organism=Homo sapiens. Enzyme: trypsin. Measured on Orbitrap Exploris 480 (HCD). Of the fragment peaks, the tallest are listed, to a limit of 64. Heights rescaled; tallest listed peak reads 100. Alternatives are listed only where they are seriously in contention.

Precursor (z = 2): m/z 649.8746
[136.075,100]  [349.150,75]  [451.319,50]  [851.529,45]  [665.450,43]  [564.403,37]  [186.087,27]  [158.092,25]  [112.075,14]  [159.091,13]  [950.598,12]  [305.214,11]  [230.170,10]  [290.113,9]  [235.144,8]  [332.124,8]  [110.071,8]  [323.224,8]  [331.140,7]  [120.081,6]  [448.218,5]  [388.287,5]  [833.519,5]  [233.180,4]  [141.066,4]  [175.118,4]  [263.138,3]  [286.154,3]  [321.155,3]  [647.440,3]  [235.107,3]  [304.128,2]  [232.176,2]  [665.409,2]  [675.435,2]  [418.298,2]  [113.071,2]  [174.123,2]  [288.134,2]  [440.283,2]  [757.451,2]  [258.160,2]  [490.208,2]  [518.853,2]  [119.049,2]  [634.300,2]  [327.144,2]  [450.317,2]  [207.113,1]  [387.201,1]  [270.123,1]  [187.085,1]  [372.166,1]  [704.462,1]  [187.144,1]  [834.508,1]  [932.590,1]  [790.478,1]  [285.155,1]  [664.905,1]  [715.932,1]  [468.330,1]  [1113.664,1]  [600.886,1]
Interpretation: NAYVWTLK(tmtpro), 99%
Modifications: a TMTpro tag on K8
Monoisotopic mass: 1297.7355 Da
Precursor error: -0.7 ppm
Share of listed intensity explained: 82%
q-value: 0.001
Residues whose order the peaks leave open: N1-A2
Peak assignments:
[136.075,100](Imm-Y)  [349.150,75](b_3)  [451.319,50](y_1)  [851.529,45](y_4)  [665.450,43](y_3)  [564.403,37](y_2)  [186.087,27](b_2)  [158.092,25](a_2)  [112.075,14](?)  [159.091,13](Imm-W)  [950.598,12](y_5)  [305.214,11](intact tag)  [230.170,10](?)  [290.113,9](?)  [235.144,8](internal-YV-CO)  [332.124,8](b_3-NH3)  [110.071,8](?)  [323.224,8](?)  [331.140,7](b_3-H2O)  [120.081,6](?)  [448.218,5](b_4)  [388.287,5](?)  [833.519,5](y_4-H2O)  [233.180,4](?)  [141.066,4](?)  [175.118,4](?)  [263.138,3](internal-YV)  [286.154,3](internal-VW)  [321.155,3](a_3)  [647.440,3](y_3-H2O)  [235.107,3](internal-AY)  [304.128,2](?)  [232.176,2](?)  [665.409,2](?)  [675.435,2](?)  [418.298,2](?)  [113.071,2](?)  [174.123,2](?)  [288.134,2](internal-WT)  [440.283,2](?)  [757.451,2](?)  [258.160,2](internal-VW-CO)  [490.208,2](?)  [518.853,2](?)  [119.049,2](?)  [634.300,2](b_5)  [327.144,2](?)  [450.317,2](?)  [207.113,1](internal-AY-CO)  [387.201,1](internal-VWT)  [270.123,1](internal-WT-H2O)  [187.085,1](?)  [372.166,1](?)  [704.462,1](?)  [187.144,1](?)  [834.508,1](y_4-NH3)  [932.590,1](y_5-H2O)  [790.478,1](?)  [285.155,1](?)  [664.905,1](?)  [715.932,1](?)  [468.330,1](?)  [1113.664,1](y_6)  [600.886,1](?)